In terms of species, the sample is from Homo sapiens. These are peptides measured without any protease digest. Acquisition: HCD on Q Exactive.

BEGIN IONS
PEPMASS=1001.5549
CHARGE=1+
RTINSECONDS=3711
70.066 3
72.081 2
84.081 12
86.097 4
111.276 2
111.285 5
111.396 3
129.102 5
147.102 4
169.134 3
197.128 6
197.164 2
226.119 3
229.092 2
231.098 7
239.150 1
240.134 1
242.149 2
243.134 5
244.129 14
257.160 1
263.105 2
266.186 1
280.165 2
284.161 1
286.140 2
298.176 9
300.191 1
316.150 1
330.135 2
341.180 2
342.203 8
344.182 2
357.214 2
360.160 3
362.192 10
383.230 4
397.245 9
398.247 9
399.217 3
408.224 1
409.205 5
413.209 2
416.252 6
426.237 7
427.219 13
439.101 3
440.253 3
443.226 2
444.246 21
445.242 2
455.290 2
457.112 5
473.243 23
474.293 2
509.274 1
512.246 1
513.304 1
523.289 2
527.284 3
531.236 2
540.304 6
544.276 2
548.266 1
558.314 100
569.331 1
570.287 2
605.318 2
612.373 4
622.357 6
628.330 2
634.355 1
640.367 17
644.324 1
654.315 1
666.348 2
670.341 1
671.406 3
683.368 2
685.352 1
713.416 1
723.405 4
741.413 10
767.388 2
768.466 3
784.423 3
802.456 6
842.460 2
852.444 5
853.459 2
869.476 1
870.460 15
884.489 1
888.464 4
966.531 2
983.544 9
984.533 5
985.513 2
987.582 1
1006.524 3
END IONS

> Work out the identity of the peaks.
70.066 → immonium P
72.081 → immonium V
84.081 → immonium K-17
86.097 → immonium L/I
169.134 → int(PV-28)
197.128 → int(PV)
231.098 → int(TE)
243.134 → y2-18
244.129 → b2
280.165 → int(SIP-18)
298.176 → int(SIP)
316.150 → int(DSI)
344.182 → y3-18
362.192 → y3
397.245 → int(SIPV)
416.252 → a4
426.237 → b4-18
427.219 → b4-17
444.246 → b4
523.289 → b5-18
540.304 → y5-18
558.314 → y5
612.373 → a6
622.357 → b6-18
640.367 → b6
713.416 → a7
723.405 → b7-18
741.413 → b7
842.460 → a8
852.444 → b8-18
870.460 → b8
983.544 → prec-18
984.533 → prec-17

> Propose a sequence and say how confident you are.
KDSIPVTEL
How sure: high, 99%

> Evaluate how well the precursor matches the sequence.
The m/z calculates to 1001.5514, so the error is +3.5 ppm.

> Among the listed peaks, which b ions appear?
b2, b4, b6, b7 and b8.

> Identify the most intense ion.
The peak at m/z 558.314 belongs to y5, i.e. the last 5 residues (PVTEL), charge 1+.